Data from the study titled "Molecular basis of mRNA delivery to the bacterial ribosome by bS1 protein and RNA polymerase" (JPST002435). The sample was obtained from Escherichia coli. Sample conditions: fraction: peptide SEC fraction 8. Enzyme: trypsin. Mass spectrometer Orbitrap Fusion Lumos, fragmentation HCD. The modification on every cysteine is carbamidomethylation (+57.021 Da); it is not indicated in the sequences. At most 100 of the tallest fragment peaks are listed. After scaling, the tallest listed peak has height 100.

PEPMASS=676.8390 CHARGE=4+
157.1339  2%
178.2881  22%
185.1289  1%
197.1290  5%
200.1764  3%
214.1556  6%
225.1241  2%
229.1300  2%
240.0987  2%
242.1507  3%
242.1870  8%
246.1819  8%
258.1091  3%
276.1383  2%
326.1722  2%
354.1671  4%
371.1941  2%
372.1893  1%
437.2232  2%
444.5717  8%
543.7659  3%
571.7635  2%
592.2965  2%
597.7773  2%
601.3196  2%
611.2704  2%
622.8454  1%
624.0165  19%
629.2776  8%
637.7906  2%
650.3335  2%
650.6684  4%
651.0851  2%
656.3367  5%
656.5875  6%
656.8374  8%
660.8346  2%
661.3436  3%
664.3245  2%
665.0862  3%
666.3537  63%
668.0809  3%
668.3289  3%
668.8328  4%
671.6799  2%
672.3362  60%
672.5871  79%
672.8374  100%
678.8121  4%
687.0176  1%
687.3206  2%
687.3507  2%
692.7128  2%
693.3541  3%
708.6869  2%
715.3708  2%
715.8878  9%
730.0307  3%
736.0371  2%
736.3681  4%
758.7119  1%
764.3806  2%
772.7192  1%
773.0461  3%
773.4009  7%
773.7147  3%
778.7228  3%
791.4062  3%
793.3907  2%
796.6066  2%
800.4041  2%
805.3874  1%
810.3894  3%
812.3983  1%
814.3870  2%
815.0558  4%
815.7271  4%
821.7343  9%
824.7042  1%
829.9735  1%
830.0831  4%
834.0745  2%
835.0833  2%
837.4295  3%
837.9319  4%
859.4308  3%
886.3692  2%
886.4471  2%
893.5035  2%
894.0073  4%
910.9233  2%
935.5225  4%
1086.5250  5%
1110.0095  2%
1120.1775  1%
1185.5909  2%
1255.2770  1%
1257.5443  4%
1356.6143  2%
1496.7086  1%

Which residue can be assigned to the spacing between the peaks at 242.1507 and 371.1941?
gap=129.0434; residue=glutamate (E); residue mass=129.0426

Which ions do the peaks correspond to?
246.1819 y2 +VK; 666.3537 y12^2+; 444.5717 y12^3+; 715.8878 y13^2+ +V; 773.4009 y14^2+ +D; 837.4295 y15^2+ +Q; 601.3196 y16^3+ +K; 650.3335 y17^3+ +M(ox); 736.0371 y19^3+ +EQ; 778.7228 y20^3+ +Q; 821.7343 y21^3+ +E; 859.4308 y22^3+ +L; 242.1507 b2 +QL; 371.1941 b3 +E; 637.7906 b10^2+; 687.3206 b11^2+ +V; 225.1241 b2-NH3; 354.1671 b3-NH3; 611.2704 b5-NH3; 886.3692 b7-NH3; 571.7635 b9-NH3^2+; 1257.5443 b10-NH3; 629.2776 b10-NH3^2+; 1356.6143 b11-NH3; 678.8121 b11-NH3^2+; 214.1556 a2; 660.8346 prec-CH4SO^4+; 672.5871 prec-NH3^4+; 197.1290 internal VP; 240.0987 internal EQ-H2O; 258.1091 internal EQ; 276.1383 internal M(ox)K; 372.1893 internal KQD; 650.6684 y17^3+ iso1; 672.8374 prec-NH3^4+ iso1; 736.3681 y19^3+ iso1; 837.9319 y15^2+ iso1

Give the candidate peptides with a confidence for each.
QLEQEQM(ox)KQDVPSFRPGDTVEVK (very strong, 99%)

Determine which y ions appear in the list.
y2, y12, y13, y14, y15, y16, y17, y19, y20, y21 and y22.

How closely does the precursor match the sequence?
Compared with the calculated m/z (676.8366), the error amounts to +3.5 ppm.

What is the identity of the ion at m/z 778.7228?
Identity of m/z 778.7228: y20^3+ - the last 20 residues (QEQMKQDVPSFRPGDTVEVK), charge 3+.

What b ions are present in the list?
b2, b3, b10 and b11.